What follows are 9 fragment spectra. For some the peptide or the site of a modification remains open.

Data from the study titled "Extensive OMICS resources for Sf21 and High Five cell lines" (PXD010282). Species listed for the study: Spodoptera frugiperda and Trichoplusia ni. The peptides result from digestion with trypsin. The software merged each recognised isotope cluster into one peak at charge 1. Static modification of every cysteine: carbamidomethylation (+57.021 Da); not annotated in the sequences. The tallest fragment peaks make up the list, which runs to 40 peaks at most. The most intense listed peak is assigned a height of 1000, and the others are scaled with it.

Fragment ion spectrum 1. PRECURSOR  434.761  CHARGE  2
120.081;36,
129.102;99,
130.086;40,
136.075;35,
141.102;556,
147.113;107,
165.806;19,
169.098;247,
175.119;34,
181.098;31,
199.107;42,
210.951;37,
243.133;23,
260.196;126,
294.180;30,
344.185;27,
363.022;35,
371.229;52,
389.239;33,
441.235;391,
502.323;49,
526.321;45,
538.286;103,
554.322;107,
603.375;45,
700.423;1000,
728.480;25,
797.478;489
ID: APPTIEIK 99%
Elemental formula: C40H69N9O12 | Intensity explained: 92% | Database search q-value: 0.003 | Protein's organism: Trichoplusia ni | Neutral mass: 867.507 Da
Fragment ions:
120.081;36 unassigned,
129.102;99 y1-H2O,
130.086;40 y1-NH3,
136.075;35 unassigned,
141.102;556 a2,
147.113;107 y1,
165.806;19 unassigned,
169.098;247 b2,
175.119;34 unassigned,
181.098;31 int PT-H2O,
199.107;42 int PT,
210.951;37 unassigned,
243.133;23 int IE,
260.196;126 y2,
294.180;30 unassigned,
344.185;27 unassigned,
363.022;35 unassigned,
371.229;52 y3-H2O,
389.239;33 y3,
441.235;391 int PTIE,
502.323;49 y4,
526.321;45 unassigned,
538.286;103 int PPTIE,
554.322;107 int PTIEI,
603.375;45 y5,
700.423;1000 y6,
728.480;25 unassigned,
797.478;489 y7

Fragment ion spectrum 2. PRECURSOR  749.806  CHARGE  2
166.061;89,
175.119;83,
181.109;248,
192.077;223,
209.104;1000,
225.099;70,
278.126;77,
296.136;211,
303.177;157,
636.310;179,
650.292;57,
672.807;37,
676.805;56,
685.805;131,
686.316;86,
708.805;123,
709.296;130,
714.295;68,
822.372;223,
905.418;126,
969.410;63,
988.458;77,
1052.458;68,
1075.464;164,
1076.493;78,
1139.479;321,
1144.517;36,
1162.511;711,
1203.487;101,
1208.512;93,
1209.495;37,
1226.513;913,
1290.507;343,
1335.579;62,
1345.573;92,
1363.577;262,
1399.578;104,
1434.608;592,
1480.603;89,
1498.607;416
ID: AHSSM[+15.9949]M[+15.9949]GEGFEQR 99%
Elemental formula: C59H91N19O23S2 | Intensity explained: 60% | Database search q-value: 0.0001 | Neutral mass: 1497.597 Da
Fragment ions:
166.061;89 unassigned,
175.119;83 y1,
181.109;248 a2,
192.077;223 unassigned,
209.104;1000 b2,
225.099;70 unassigned,
278.126;77 b3-H2O,
296.136;211 b3,
303.177;157 y2,
636.310;179 y5,
650.292;57 unassigned,
672.807;37 unassigned,
676.805;56 unassigned,
685.805;131 unassigned,
686.316;86 unassigned,
708.805;123 unassigned,
709.296;130 unassigned,
714.295;68 y12++,
822.372;223 y7,
905.418;126 y8-CH4SO,
969.410;63 y8,
988.458;77 unassigned,
1052.458;68 unassigned,
1075.464;164 unassigned,
1076.493;78 unassigned,
1139.479;321 y10-CH4SO,
1144.517;36 unassigned,
1162.511;711 unassigned,
1203.487;101 y10,
1208.512;93 unassigned,
1209.495;37 unassigned,
1226.513;913 y11-CH4SO,
1290.507;343 y11,
1335.579;62 unassigned,
1345.573;92 unassigned,
1363.577;262 y12-CH4SO,
1399.578;104 unassigned,
1434.608;592 unassigned,
1480.603;89 unassigned,
1498.607;416 p

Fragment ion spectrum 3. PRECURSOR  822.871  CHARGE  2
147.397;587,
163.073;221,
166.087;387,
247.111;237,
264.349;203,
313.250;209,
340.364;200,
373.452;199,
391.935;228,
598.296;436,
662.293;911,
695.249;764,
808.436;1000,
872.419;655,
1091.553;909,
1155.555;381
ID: VM[+15.9949]ENPDAPIPENM[+15.9949]R 90%
Elemental formula: C67H109N19O25S2 | Intensity explained: 60% | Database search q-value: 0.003 | Protein's organism: Trichoplusia ni | Neutral mass: 1643.727 Da
Fragment ions:
147.397;587 unassigned,
163.073;221 unassigned,
166.087;387 unassigned,
247.111;237 b2,
264.349;203 unassigned,
313.250;209 unassigned,
340.364;200 unassigned,
373.452;199 unassigned,
391.935;228 unassigned,
598.296;436 y5-CH4SO,
662.293;911 y5,
695.249;764 unassigned,
808.436;1000 y7-CH4SO,
872.419;655 y7,
1091.553;909 y10-CH4SO,
1155.555;381 y10

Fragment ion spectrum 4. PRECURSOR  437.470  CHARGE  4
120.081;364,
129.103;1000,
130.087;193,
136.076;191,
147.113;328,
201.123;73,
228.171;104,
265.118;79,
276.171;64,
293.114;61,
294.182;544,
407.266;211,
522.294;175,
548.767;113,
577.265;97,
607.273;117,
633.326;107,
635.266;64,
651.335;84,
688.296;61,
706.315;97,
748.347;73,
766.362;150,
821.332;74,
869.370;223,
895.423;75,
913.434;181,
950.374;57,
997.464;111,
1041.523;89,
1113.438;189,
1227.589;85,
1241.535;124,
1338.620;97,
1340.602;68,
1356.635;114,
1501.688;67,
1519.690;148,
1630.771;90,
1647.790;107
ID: VKYEGEKFDEDLFK 99%
Elemental formula: C81H119N17O26 | Intensity explained: 79% | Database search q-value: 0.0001 | Protein's organism: Trichoplusia ni | Neutral mass: 1745.851 Da
Fragment ions:
120.081;364 F immonium,
129.103;1000 y1-H2O,
130.087;193 y1-NH3,
136.076;191 Y immonium,
147.113;328 y1,
201.123;73 unassigned,
228.171;104 b2,
265.118;79 int YE-CO,
276.171;64 y2-H2O,
293.114;61 int YE,
294.182;544 y2,
407.266;211 y3,
522.294;175 y4,
548.767;113 b9++,
577.265;97 unassigned,
607.273;117 unassigned,
633.326;107 y5-H2O,
635.266;64 unassigned,
651.335;84 y5,
688.296;61 unassigned,
706.315;97 unassigned,
748.347;73 y6-H2O,
766.362;150 y6,
821.332;74 unassigned,
869.370;223 unassigned,
895.423;75 y7-H2O,
913.434;181 y7,
950.374;57 unassigned,
997.464;111 unassigned,
1041.523;89 y8,
1113.438;189 unassigned,
1227.589;85 y10,
1241.535;124 unassigned,
1338.620;97 y11-H2O,
1340.602;68 b11,
1356.635;114 y11,
1501.688;67 y12-H2O,
1519.690;148 y12,
1630.771;90 y13-NH3,
1647.790;107 y13

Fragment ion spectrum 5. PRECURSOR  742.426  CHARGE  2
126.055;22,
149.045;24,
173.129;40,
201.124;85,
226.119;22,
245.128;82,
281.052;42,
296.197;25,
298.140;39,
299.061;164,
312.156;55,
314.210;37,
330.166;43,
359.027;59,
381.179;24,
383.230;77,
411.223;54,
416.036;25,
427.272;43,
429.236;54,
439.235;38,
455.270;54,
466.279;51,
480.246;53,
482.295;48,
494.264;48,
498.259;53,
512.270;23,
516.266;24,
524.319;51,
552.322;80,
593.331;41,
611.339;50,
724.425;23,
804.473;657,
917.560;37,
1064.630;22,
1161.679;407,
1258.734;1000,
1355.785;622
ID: GAPPPFIPGALPPPR 99%
Elemental formula: C72H110N18O16 | Intensity explained: 69% | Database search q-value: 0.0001 | Protein's organism: Trichoplusia ni | Neutral mass: 1482.837 Da
Fragment ions:
126.055;22 unassigned,
149.045;24 unassigned,
173.129;40 unassigned,
201.124;85 unassigned,
226.119;22 b3,
245.128;82 int PF,
281.052;42 unassigned,
296.197;25 unassigned,
298.140;39 unassigned,
299.061;164 unassigned,
312.156;55 unassigned,
314.210;37 unassigned,
330.166;43 unassigned,
359.027;59 unassigned,
381.179;24 unassigned,
383.230;77 unassigned,
411.223;54 unassigned,
416.036;25 unassigned,
427.272;43 unassigned,
429.236;54 unassigned,
439.235;38 int PPPF,
455.270;54 unassigned,
466.279;51 y4,
480.246;53 unassigned,
482.295;48 unassigned,
494.264;48 unassigned,
498.259;53 unassigned,
512.270;23 unassigned,
516.266;24 unassigned,
524.319;51 unassigned,
552.322;80 int PPPFI,
593.331;41 unassigned,
611.339;50 unassigned,
724.425;23 unassigned,
804.473;657 y8,
917.560;37 y9,
1064.630;22 y10,
1161.679;407 y11,
1258.734;1000 y12,
1355.785;622 y13

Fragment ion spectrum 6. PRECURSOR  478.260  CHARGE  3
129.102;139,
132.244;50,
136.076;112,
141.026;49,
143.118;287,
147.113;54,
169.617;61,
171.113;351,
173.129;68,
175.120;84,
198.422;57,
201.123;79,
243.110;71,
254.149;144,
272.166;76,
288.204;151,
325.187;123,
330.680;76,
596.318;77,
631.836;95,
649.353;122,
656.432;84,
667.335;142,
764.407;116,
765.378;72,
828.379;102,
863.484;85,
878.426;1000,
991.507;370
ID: VAASLINDSSEAKK 90%
Elemental formula: C60H105N17O23 | Intensity explained: 61% | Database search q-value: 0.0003 | Protein's organism: Trichoplusia ni | Neutral mass: 1431.758 Da
Fragment ions:
129.102;139 y1-H2O,
132.244;50 unassigned,
136.076;112 unassigned,
141.026;49 unassigned,
143.118;287 a2,
147.113;54 y1,
169.617;61 unassigned,
171.113;351 b2,
173.129;68 int SL-CO,
175.120;84 unassigned,
198.422;57 unassigned,
201.123;79 int SL,
243.110;71 unassigned,
254.149;144 unassigned,
272.166;76 unassigned,
288.204;151 unassigned,
325.187;123 unassigned,
330.680;76 unassigned,
596.318;77 y11++,
631.836;95 y12++,
649.353;122 y6,
656.432;84 unassigned,
667.335;142 unassigned,
764.407;116 unassigned,
765.378;72 unassigned,
828.379;102 unassigned,
863.484;85 unassigned,
878.426;1000 y8,
991.507;370 y9

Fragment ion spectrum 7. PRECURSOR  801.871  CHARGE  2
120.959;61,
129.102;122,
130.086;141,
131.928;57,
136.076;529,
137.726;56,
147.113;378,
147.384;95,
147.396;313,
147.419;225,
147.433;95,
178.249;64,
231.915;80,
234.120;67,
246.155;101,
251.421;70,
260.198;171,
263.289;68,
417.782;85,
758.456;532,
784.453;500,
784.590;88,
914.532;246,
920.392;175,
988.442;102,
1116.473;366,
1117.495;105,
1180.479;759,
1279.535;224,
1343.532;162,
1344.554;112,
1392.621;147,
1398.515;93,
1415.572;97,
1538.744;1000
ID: GMLREDAM[+15.9949]MEYLK 55%; GM[+15.9949]LREDAMMEYLK 30%
The site of the modification is ambiguous.
Neutral mass: 1601.727 Da
Fragment ions, assuming the first:
120.959;61 unassigned,
129.102;122 y1-H2O,
130.086;141 y1-NH3,
131.928;57 unassigned,
136.076;529 Y immonium,
137.726;56 unassigned,
147.113;378 y1,
147.384;95 unassigned,
147.396;313 unassigned,
147.419;225 unassigned,
147.433;95 unassigned,
178.249;64 unassigned,
231.915;80 unassigned,
234.120;67 unassigned,
246.155;101 unassigned,
251.421;70 unassigned,
260.198;171 y2,
263.289;68 unassigned,
417.782;85 unassigned,
758.456;532 unassigned,
784.453;500 unassigned,
784.590;88 unassigned,
914.532;246 unassigned,
920.392;175 b8,
988.442;102 unassigned,
1116.473;366 b10-CH4SO,
1117.495;105 unassigned,
1180.479;759 b10,
1279.535;224 unassigned,
1343.532;162 b11,
1344.554;112 unassigned,
1392.621;147 b12-CH4SO,
1398.515;93 unassigned,
1415.572;97 unassigned,
1538.744;1000 unassigned

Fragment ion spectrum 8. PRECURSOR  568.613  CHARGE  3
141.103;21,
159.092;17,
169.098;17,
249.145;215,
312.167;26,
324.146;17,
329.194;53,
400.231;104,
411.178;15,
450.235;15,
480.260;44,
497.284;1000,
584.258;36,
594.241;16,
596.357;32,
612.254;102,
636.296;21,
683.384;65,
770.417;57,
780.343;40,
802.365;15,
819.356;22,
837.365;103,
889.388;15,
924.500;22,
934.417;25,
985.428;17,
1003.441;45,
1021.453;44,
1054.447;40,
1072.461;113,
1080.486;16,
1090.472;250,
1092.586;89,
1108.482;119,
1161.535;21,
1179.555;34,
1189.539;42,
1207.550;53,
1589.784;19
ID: GGSSWHPAGPSSVPAGPR 99%
Elemental formula: C74H110N24O23 | Intensity explained: 91% | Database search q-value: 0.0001 | Protein's organism: Trichoplusia ni | Neutral mass: 1702.817 Da
Fragment ions:
141.103;21 int PA-CO,
159.092;17 W immonium,
169.098;17 int PA,
249.145;215 y5++,
312.167;26 y3-NH3,
324.146;17 int WH,
329.194;53 y3,
400.231;104 y4,
411.178;15 int SWH,
450.235;15 unassigned,
480.260;44 y5-NH3,
497.284;1000 y5,
584.258;36 a6,
594.241;16 b6-H2O,
596.357;32 y6,
612.254;102 b6,
636.296;21 unassigned,
683.384;65 y7,
770.417;57 y8,
780.343;40 b8,
802.365;15 unassigned,
819.356;22 b9-H2O,
837.365;103 b9,
889.388;15 unassigned,
924.500;22 unassigned,
934.417;25 b10,
985.428;17 unassigned,
1003.441;45 b11-H2O,
1021.453;44 b11,
1054.447;40 unassigned,
1072.461;113 unassigned,
1080.486;16 a12,
1090.472;250 b12-H2O,
1092.586;89 y12,
1108.482;119 b12,
1161.535;21 unassigned,
1179.555;34 a13,
1189.539;42 b13-H2O,
1207.550;53 b13,
1589.784;19 y16

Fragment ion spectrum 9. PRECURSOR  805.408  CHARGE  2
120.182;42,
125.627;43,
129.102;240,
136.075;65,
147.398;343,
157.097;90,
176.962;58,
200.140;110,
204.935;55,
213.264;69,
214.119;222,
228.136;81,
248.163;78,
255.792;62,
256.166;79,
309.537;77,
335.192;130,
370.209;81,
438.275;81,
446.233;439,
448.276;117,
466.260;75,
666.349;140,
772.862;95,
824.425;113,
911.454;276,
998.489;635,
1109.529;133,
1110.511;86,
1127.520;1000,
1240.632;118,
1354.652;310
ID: GVVNIESSSASMLSTK 99%
Elemental formula: C66H116N18O26S | Intensity explained: 72% | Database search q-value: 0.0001 | Protein's organism: Trichoplusia ni | Neutral mass: 1608.801 Da
Fragment ions:
120.182;42 unassigned,
125.627;43 unassigned,
129.102;240 a2,
136.075;65 unassigned,
147.398;343 unassigned,
157.097;90 b2,
176.962;58 unassigned,
200.140;110 int NI-CO,
204.935;55 unassigned,
213.264;69 unassigned,
214.119;222 int VN,
228.136;81 int NI,
248.163;78 y2,
255.792;62 unassigned,
256.166;79 b3,
309.537;77 unassigned,
335.192;130 y3,
370.209;81 b4,
438.275;81 unassigned,
446.233;439 unassigned,
448.276;117 y4,
466.260;75 b5-NH3,
666.349;140 y6,
772.862;95 unassigned,
824.425;113 y8,
911.454;276 y9,
998.489;635 y10,
1109.529;133 y11-H2O,
1110.511;86 y11-NH3,
1127.520;1000 y11,
1240.632;118 unassigned,
1354.652;310 y13